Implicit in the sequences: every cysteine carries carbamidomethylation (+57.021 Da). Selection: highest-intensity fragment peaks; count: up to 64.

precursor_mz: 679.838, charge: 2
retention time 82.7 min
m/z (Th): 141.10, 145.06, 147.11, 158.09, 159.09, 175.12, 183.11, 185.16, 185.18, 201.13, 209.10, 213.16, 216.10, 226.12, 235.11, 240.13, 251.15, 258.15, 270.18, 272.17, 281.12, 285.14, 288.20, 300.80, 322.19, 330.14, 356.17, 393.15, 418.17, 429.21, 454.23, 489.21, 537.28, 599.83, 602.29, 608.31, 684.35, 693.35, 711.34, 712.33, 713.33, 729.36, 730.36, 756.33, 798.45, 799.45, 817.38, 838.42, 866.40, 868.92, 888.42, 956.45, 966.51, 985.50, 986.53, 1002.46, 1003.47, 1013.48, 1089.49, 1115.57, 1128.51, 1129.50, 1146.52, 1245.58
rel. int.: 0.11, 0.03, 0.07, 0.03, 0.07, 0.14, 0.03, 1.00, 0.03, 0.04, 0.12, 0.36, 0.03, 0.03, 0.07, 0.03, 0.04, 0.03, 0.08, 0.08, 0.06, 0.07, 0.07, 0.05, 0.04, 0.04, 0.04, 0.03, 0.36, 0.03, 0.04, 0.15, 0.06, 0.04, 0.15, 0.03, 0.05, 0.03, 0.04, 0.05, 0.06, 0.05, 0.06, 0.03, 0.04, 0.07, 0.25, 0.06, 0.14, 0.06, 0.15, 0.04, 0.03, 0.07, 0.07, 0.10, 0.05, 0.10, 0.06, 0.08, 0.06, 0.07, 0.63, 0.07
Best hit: IVGSNASQLAHFD
ID confidence: secure
Modifications: none; Calculated monoisotopic mass: 1357.6626 Da; Source protein: Glycerol-3-phosphate dehydrogenase [NAD(+)], cytoplasmic (Gpd1, O35077); Taxon: Rattus norvegicus; Observed mass: 1357.661 Da; Order not fixed by the main ion series: F12-D13
Peak labels: {"y2": 281.12, "y3": 418.17, "y4": 489.21, "y5": 602.29, "y6": 730.36, "y7": 817.38, "y8": 888.42, "y9": 1002.46, "y10": 1089.49, "y11": 1146.52, "y12": 1245.58, "b2": 213.16, "b3": 270.18, "y6-18": 712.33, "y6-17": 713.33, "y11-18": 1128.51, "y11-17": 1129.50, "b5-17": 454.23, "a2": 185.16, "int. GS": 145.06, "int. AH": 209.10, "int. SQ": 216.10, "int. HF": 285.14, "int. LAH": 322.19, "int. GSNA": 330.14, "int. AHF": 356.17}

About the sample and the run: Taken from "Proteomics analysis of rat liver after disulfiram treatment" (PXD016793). Species sampled: Rattus norvegicus. The sample: strain: Sprague-Dawley; material: liver; treatment: none (standard diet alone); dose: 0 mg/kg body weight; medium: standard diet; time: 12 weeks. Protease: trypsin. Run on Q Exactive, fragmented with HCD.